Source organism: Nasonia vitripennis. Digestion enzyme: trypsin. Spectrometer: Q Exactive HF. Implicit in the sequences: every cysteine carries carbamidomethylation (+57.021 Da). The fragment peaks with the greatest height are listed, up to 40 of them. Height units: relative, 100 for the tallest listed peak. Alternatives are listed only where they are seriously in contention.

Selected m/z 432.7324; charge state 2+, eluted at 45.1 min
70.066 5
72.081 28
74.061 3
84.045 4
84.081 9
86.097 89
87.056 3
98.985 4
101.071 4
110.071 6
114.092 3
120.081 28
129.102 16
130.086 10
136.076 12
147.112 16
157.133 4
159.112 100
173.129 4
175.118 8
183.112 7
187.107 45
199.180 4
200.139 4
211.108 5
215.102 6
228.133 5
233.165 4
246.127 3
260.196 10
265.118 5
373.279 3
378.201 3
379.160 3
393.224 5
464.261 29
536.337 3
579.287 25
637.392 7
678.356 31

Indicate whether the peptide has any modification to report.
No, nothing to report.

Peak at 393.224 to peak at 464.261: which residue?
Delta = 71.037; match: alanine (A) (residue mass 71.037).

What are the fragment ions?
159.112 = a2 | 187.107 = b2 | 678.356 = y6 | 464.261 = y4 | 120.081 = imm(F) | 72.081 = imm(V) | 579.287 = y5 | 175.118 = y1 | 215.102 = VD internal | 393.224 = y3

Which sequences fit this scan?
{"SVVDAFAR": 0.99}

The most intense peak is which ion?
m/z 159.112 = a2; the first 2 residues (SV), charge 1+, minus CO.

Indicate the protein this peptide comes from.
Mitochondrial 2-oxoglutarate/malate carrier protein (100121678, A0A7M7G6N0), residues 157 to 164.

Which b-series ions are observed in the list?
b2.

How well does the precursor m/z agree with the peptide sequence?
With a calculated m/z of 432.7323, the error comes to +0.2 ppm.